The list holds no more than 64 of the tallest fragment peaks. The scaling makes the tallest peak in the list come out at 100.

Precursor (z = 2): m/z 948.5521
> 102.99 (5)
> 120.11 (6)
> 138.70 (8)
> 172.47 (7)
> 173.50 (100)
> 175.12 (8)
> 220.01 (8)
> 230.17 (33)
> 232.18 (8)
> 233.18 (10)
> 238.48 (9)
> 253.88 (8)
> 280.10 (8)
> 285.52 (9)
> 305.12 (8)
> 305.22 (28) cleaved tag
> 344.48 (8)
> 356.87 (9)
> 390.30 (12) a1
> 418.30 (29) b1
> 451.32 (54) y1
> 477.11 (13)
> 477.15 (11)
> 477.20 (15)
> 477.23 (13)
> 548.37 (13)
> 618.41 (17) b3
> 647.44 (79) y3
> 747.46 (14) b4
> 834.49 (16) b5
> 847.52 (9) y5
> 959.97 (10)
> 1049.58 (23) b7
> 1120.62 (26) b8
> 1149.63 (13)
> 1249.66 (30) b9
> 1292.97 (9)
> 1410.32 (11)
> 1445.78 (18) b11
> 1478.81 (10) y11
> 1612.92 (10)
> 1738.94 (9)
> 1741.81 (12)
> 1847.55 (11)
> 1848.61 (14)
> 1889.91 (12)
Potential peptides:
- [TMTpro]-ISLESSQAEPVK[TMTpro] (confident)
Elemental formula: C71[13C]14H144N16[15N]4O27 | Explained intensity: 46% | Bonds covered: 8 of 11 | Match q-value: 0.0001 | From protein: Proliferation marker protein Ki-67 (Mki67, E9PVX6) | Location: 1231-1242 | Protein's organism: Mus musculus | Observed mass: 1895.090 Da

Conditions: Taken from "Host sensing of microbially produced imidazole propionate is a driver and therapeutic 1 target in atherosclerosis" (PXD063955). The biological material was derived from Mus musculus. Enzyme: trypsin. Acquired on Orbitrap Fusion with HCD.